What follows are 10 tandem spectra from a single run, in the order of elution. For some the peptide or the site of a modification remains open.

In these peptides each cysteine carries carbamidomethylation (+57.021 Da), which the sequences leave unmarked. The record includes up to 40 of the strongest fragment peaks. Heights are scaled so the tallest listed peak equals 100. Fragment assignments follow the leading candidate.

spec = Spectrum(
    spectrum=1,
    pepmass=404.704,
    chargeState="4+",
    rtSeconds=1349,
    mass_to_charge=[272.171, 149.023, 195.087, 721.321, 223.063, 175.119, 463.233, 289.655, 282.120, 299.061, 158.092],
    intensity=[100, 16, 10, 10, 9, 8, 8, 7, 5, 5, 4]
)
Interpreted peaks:
158.09 → y1-NH3
175.12 → y1
195.09 → b2
272.17 → y2
282.12 → b3
463.23 → internal PHLD
Call: GHSLGTASGNPHLDPR, probability 90%
Modified residues: none
Protein match: Deubiquitinating protein VCPIP1 (VCPIP1, Q96JH7)
Protein's organism: Homo sapiens

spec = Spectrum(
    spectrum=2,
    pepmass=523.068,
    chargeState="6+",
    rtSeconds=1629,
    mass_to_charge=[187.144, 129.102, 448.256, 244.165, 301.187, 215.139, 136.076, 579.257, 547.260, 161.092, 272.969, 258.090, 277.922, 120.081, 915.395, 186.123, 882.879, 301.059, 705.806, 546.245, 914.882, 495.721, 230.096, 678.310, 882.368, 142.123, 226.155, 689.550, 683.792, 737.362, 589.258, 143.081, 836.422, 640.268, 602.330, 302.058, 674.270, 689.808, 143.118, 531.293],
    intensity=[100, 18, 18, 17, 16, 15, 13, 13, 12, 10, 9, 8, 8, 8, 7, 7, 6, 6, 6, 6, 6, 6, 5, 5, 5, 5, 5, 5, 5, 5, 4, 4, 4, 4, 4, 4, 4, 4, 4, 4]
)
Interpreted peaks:
120.08 → imm F
129.10 → y1-H2O
136.08 → imm Y
143.08 → internal AA
186.12 → internal GK
187.14 → a2
215.14 → b2
226.16 → y2-H2O
230.10 → internal PC-CO
244.17 → y2
258.09 → internal PC
301.19 → y3
448.26 → y4
531.29 → y5-CH4SO
547.26 → y10-CH4SO^2+
579.26 → y10^2+
589.26 → b12^2+
602.33 → y6-CH4SO
737.36 → y7
882.88 → y15-CH4SO^2+
914.88 → y15^2+
Call: TLTSGGHAEHEGKPYCNHPCYAAM[+15.9949]FGPK, probability 90%
Modified residues: oxidation on M24
Protein match: Cysteine-rich protein 1 (CRIP1, P50238)
Protein's organism: Homo sapiens

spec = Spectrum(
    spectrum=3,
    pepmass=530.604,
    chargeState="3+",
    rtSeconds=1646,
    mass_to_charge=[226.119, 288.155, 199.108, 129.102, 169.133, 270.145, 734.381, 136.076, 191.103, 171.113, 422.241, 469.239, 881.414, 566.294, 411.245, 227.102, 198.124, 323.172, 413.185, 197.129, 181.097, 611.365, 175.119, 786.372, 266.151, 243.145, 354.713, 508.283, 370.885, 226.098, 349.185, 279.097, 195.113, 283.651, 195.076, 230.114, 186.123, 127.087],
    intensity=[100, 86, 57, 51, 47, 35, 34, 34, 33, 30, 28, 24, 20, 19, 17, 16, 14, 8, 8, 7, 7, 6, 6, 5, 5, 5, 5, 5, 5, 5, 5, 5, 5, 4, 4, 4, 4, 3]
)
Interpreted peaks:
169.13 → internal PV-CO
171.11 → internal PT-CO
181.10 → internal PT-H2O
186.12 → internal GK
191.10 → y2
195.11 → internal PP
197.13 → internal PV
199.11 → internal PT
226.12 → b3-NH3
227.10 → internal PE
243.15 → b3
266.15 → internal PPA
270.15 → y3-H2O
283.65 → b6^2+
288.16 → y3
323.17 → b4-NH3
413.19 → internal PPAM[+15.9949]
422.24 → internal PQPV
469.24 → b5
566.29 → b6
734.38 → b8
881.41 → b9
Call: GGKPEPPAM[+15.9949]PQPVPTA, probability 90%
Modified residues: oxidation on M9
Protein match: Small ribosomal subunit protein uS3 (RPS3, P23396)
Protein's organism: Homo sapiens

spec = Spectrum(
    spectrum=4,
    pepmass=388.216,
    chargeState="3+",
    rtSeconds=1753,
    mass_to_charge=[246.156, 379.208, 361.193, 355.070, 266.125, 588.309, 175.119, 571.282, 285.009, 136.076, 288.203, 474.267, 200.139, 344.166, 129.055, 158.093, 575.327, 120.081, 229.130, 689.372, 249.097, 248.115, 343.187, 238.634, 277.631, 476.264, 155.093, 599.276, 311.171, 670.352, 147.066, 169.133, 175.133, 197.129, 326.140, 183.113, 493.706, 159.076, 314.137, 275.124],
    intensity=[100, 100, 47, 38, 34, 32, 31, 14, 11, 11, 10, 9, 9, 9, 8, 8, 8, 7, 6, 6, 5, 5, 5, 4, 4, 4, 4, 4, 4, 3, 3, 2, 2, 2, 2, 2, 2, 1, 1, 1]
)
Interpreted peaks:
158.09 → y1-NH3
169.13 → internal PV-CO
175.12 → y1
197.13 → internal PV
229.13 → y2-NH3
238.63 → b4^2+
246.16 → y2
248.12 → b2-H2O
249.10 → b2-NH3
266.13 → b2
311.17 → internal PVN
379.21 → b3
474.27 → y4
476.26 → b4
571.28 → y5-NH3
575.33 → b5
588.31 → y5
670.35 → y6-NH3
689.37 → b6
Call: HQLPVNIDAR, probability 99%
Modified residues: none
Protein match: Ankyrin repeat domain-containing protein SOWAHC (SOWAHC, Q53LP3)
Protein's organism: Homo sapiens

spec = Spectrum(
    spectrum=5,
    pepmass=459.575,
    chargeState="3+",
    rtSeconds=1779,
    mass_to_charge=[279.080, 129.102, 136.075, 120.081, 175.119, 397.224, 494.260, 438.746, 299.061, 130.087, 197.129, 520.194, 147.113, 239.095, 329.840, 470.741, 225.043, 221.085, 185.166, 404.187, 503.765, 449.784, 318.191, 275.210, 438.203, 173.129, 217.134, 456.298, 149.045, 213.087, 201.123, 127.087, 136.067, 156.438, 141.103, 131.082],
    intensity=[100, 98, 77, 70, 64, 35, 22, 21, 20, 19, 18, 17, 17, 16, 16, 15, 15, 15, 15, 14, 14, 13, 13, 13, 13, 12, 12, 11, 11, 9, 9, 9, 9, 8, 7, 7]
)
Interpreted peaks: nothing assigned
Call: none found

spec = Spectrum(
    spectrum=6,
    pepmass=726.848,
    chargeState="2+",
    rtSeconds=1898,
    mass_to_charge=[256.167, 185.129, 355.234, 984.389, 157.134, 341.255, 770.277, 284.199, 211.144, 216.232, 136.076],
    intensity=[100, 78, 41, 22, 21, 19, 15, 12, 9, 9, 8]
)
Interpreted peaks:
157.13 → a2
185.13 → b2
256.17 → b3
284.20 → internal LAV
355.23 → b4
Call: ALAVDPTEFACMK, probability 90%
Modified residues: only the fixed ones
Protein match: Photoreceptor-specific nuclear receptor (NR2E3, Q9Y5X4)
Protein's organism: Homo sapiens

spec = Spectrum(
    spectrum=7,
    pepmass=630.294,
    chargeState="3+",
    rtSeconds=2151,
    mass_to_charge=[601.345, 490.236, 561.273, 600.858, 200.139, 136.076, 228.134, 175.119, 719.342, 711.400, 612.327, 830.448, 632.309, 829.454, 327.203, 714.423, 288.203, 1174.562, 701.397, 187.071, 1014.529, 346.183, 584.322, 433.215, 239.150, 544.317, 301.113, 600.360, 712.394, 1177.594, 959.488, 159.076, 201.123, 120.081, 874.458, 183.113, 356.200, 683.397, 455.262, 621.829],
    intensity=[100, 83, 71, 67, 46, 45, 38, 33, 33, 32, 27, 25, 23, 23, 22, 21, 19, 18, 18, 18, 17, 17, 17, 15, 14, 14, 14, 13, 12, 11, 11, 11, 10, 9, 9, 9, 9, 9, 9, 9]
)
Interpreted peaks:
175.12 → y1
200.14 → a2
228.13 → b2
327.20 → b3
346.18 → y4
433.22 → y5
455.26 → b5
490.24 → y6
561.27 → y7
632.31 → y8
719.34 → y9
Call: NLVGALDEGDGESAAGSGGGR, probability 99%
Modified residues: none
Protein match: Ankyrin repeat domain-containing protein SOWAHC (SOWAHC, Q53LP3)
Protein's organism: Homo sapiens
Likely co-fragmented peptide: VRPCVVYGGADIGQQIR, 3+, precursor 630.00. Ions: y2 288.20, y4 544.32, y5 601.35, b5 612.33, b6 711.40, y6 714.42, y7 829.45, b7 874.46, y10 1014.53, b11 1174.56, y11 1177.59

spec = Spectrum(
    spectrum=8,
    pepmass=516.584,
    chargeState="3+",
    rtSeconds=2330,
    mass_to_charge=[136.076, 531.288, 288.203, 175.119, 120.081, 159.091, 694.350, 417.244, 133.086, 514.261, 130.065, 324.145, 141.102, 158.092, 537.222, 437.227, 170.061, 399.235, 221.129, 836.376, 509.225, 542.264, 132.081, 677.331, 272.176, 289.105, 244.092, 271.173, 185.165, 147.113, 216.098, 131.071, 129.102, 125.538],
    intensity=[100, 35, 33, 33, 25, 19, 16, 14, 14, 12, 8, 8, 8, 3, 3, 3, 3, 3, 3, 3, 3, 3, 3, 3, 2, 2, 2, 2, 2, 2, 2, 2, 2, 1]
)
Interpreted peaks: nothing assigned
Call: no reliable match

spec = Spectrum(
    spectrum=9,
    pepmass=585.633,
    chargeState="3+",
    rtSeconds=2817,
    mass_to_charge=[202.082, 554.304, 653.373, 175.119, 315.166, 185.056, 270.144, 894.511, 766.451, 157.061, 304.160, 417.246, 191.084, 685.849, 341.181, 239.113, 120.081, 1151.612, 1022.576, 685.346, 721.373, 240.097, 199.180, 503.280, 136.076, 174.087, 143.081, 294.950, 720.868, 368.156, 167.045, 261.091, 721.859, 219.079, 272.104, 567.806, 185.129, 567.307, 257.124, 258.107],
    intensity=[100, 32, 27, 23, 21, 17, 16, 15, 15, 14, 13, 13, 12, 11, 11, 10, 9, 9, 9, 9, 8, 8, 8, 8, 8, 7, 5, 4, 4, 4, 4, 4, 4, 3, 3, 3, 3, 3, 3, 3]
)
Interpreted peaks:
174.09 → a2
175.12 → y1
185.06 → b2-NH3
185.13 → internal LA
191.08 → internal SM-CO
202.08 → b2
219.08 → internal SM
240.10 → internal EQ-H2O
257.12 → internal QQ
258.11 → internal EQ
261.09 → internal ME
304.16 → y2
315.17 → b3
417.25 → y3
503.28 → y8-NH3^2+
554.30 → y4
567.31 → y9-H2O^2+
567.81 → y9-H2O^2+ isotope
653.37 → y5
685.35 → y11^2+
685.85 → y11^2+ isotope
720.87 → y12^2+
766.45 → y6
894.51 → y7
1022.58 → y8
1151.61 → y9
Call: SNLASMEQQIVHLER, probability 99%
Modified residues: none
Protein match: Protein diaphanous homolog 2 (DIAPH2, O60879)
Protein's organism: Homo sapiens

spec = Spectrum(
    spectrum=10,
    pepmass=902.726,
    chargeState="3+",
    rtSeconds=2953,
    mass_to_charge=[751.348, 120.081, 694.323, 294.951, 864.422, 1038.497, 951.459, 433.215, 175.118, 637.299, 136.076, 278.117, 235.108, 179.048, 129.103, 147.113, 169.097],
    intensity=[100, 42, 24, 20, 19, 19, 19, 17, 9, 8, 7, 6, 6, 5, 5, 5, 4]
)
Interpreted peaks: nothing assigned
Call: unassigned

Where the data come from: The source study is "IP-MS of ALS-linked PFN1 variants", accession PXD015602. Sample from Homo sapiens. Peptides were produced with trypsin as the protease. Spectra from Q Exactive, fragmentation method HCD.